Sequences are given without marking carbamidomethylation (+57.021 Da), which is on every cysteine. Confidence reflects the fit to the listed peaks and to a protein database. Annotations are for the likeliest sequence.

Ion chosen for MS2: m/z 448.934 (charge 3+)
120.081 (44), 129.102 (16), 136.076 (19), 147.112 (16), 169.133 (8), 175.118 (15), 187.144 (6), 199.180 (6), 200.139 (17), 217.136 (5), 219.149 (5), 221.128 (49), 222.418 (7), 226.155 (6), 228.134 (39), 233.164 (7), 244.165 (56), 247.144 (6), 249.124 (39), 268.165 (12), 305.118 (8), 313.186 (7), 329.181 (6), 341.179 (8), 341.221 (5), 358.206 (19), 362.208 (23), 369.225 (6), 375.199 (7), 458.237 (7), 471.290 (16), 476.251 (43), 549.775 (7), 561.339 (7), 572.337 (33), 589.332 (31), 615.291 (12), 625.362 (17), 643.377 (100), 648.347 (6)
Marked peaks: y1 at 147.112; y2 at 244.165; y3 at 358.206; y4 at 471.290; y5 at 572.337; y6 at 643.377; b2 at 249.124; b3 at 362.208; b4 at 476.251; b5 at 589.332; y1-H2O at 129.102; y2-H2O at 226.155; y3-NH3 at 341.179; y6-H2O at 625.362; y6-H2O 2+ at 313.186; b4-H2O at 458.237; a2 at 221.128; a5 at 561.339; int. IN-CO at 200.139; int. IN at 228.134; int. TLN at 329.181; int. INI at 341.221; F immonium at 120.081
Leading candidate: TFINIIATLNPK
P(correct): 99%
Modified residues: none | Chemical formula: C63H105N15O17 | Backbone bonds with an ion: 10 of 11 | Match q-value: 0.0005 | From protein: Glutaminyl-peptide cyclotransferase (PSYICH_LOCUS7866, A0A9P0GEV3) | Protein positions: 103-114 | Taxon: Psylliodes chrysocephalus | Precursor neutral mass: 1343.780 Da

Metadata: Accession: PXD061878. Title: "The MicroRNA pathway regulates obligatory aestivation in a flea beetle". Origin (species): Psylliodes chrysocephalus. Whole bodies of four females pooled, urea/thiourea extraction, chloroform/methanol precipitation, trypsin digestion in RapiGest, C18 StageTip cleanup; nano-LC reversed phase on Q Exactive HF, data-dependent top-10 HCD, label-free quantification in MaxQuant. The sample: material: whole body, adult females (pool of 4). Proteolytic enzyme: trypsin. MS2 fragmentation method: HCD.